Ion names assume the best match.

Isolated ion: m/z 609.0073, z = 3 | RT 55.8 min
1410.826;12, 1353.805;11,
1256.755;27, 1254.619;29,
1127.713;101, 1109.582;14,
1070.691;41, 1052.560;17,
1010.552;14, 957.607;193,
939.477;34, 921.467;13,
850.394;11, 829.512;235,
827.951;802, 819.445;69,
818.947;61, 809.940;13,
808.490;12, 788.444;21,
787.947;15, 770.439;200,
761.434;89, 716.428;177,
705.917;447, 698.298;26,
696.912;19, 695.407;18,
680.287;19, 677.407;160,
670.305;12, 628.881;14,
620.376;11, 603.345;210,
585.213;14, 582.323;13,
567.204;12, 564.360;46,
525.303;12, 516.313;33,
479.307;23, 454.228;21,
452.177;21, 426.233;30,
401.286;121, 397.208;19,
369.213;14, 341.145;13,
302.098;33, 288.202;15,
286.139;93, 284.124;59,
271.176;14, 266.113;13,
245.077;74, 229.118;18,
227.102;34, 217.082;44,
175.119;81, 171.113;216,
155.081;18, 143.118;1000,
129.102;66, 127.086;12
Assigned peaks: y1 +R 175.119 | y2 +I 288.202 | y3 +I 401.286 | y4 +D 516.313 | y5 +S 603.345 | y6 +I 716.428 | y7 +L 829.512 | y8 +K 957.607 | y8++ 479.307 | y9 +L 1070.691 | y10 +G 1127.713 | y10++ 564.360 | y11 +E 1256.755 | y11++ 628.881 | y12 +P 1353.805 | y12++ 677.407 | y13 +G 1410.826 | y13++ 705.917 | y14++ +E 770.439 | y15++ +D 827.951 | b2 +GI 171.113 | b3 +D 286.139 | b7 698.298 | b11 1109.582 | y2-NH3 271.176 | y13-H2O++ 696.912 | y14-H2O++ 761.434 | y15-H2O++ 818.947 | y15-NH3++ 819.445 | b7-H2O 680.287 | b9-H2O 850.394 | a2 143.118 | a7 670.305 | internal GP-CO 127.086 | internal GP 155.081 | internal DE-CO 217.082 | internal PE 227.102 | internal ID 229.118 | internal DE 245.077 | internal EGP-H2O 266.113 | internal EGP 284.124 | internal DEG 302.098 | internal GPEG 341.145 | internal PEGL 397.208 | internal PEGLK 525.303
Peptide matches:
  GIDEGPEGLKLISDIIR - 99%
Mods: none; Monoisotopic mass: 1823.9993 Da; Intensity explained: 93%; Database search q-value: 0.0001; Protein match: Glycerol-3-phosphate dehydrogenase 1-like protein (GPD1L, Q8N335); Position in protein: 123-139; Organism: Homo sapiens; Neutral mass: 1824.000 Da; Order not shown by the fragments: G1-I2

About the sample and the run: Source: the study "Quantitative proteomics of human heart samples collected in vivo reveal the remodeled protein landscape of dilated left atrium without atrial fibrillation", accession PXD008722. The sample was obtained from Homo sapiens. Experimental condition: material: right atrium biopsy; clinical group: mitral valve regurgitation; fraction: 3. Digestion enzyme: trypsin. Acquired on Q Exactive with HCD.